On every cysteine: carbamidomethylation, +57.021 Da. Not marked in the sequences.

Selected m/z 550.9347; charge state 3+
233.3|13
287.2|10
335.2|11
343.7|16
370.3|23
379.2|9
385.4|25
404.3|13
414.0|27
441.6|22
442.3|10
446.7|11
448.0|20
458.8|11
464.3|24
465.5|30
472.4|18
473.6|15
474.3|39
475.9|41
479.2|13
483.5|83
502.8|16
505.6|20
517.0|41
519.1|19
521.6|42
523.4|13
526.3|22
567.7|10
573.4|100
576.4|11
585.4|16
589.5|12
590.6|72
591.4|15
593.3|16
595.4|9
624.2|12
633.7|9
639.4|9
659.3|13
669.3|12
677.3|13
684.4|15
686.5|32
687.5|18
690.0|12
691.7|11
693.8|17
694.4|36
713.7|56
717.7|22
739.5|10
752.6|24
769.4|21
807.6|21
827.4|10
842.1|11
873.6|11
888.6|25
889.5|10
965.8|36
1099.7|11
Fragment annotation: 385.4 (y3); 472.4 (y4); 573.4 (y5); 686.5 (y6); 585.4 (y11++); 595.4 (b5); 694.4 (b6); 807.6 (b7); 404.3 (b7++); 448.0 (b8++); 965.8 (b9); 483.5 (b9++); 590.6 (b11++); 691.7 (b13++); 464.3 (b4-H2O); 474.3 (b9-H2O++); 687.5 (y6 M+1)
Leading candidate: CSPHLVLSALTSDNH [0.99]
PTMs: only the fixed ones | Molecular formula: C69H111N21O24S | Calculated mass: 1649.7832 Da | Error: -0.5 ppm | Matched intensity: 41% | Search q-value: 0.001 | Peptide ends: one end was not made by the enzyme

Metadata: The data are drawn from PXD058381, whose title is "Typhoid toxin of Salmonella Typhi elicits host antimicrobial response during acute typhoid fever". Source species: Homo sapiens. Plasma proteomics of human participants challenged with wild-type toxigenic or toxin-negative Salmonella Typhi, compared with uninfected baseline samples. The study asks which host proteins are released in response to typhoid toxin during bacteraemia. Digestion was done with trypsin. Mass spectrometer LTQ Orbitrap Elite, fragmentation CID. MS2 resolution: low (0.5 m/z tolerance).